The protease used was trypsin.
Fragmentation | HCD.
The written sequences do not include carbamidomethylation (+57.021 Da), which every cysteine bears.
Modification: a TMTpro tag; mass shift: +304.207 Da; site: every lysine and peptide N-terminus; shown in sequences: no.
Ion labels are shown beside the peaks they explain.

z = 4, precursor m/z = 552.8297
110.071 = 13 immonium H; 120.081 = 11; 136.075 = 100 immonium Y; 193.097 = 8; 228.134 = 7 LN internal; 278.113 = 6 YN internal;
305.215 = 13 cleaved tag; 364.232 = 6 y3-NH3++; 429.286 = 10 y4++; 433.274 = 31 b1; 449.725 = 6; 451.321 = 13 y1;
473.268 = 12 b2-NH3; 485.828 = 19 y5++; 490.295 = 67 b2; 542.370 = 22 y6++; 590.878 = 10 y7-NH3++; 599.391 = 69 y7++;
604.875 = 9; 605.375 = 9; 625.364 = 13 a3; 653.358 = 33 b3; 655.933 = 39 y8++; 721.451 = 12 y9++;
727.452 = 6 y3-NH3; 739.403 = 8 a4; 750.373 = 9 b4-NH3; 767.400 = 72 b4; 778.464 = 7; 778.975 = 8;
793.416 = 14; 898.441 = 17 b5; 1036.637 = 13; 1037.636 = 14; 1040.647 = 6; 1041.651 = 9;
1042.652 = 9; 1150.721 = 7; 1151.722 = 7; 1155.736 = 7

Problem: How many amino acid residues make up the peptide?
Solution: Number of residues: 13.

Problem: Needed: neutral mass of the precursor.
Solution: The m/z less the proton mass (1.00728), all multiplied by 4, is 2207.290 Da.

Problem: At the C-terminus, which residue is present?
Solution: That is lysine (K).

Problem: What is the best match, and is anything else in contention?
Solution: QGYNMLNLLIHRK
Confidence: 99%
Also possible: none